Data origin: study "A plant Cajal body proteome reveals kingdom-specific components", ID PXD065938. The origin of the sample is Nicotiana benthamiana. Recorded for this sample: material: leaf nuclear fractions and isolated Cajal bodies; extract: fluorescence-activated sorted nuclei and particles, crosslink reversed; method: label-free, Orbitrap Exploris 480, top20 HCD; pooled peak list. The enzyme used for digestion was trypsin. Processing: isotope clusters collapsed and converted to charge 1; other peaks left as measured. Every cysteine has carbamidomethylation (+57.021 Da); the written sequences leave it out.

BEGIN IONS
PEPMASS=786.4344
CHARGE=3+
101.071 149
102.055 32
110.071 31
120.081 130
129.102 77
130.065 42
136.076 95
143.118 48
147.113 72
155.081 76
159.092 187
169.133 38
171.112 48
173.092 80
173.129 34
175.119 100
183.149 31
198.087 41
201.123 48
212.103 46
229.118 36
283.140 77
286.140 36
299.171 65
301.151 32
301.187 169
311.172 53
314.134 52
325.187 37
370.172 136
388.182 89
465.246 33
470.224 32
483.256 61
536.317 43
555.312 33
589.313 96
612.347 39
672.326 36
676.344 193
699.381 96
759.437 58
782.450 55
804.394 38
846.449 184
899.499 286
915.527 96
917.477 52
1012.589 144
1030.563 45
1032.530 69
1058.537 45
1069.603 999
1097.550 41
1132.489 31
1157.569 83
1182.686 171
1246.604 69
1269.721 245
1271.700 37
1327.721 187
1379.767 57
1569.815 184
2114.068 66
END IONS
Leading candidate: SAGM[+15.9949]QTIVLIPTDVGVVELGSVR
Confidence: 90%
Competing matches: none close
Modified residues: oxidation on M4 | Monoisotopic mass: 2356.2672 Da | Matched intensity: 13% | Cleavages seen: 6 of 22 | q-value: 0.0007 | Observed mass: 2356.281 Da | Residues the ladder does not order: S1-V8, P11-V14, G15-V16, V17-V22
Peaks accounted for: 175.119 (y1 +R) | 759.437 (y7) | 915.527 (y9 +GV) | 1327.721 (y13) | 804.394 (b8) | 917.477 (b9 +L) | 1030.563 (b10 +I) | 198.087 (b3-H2O) | 101.071 (imm Q) | 102.055 (imm E)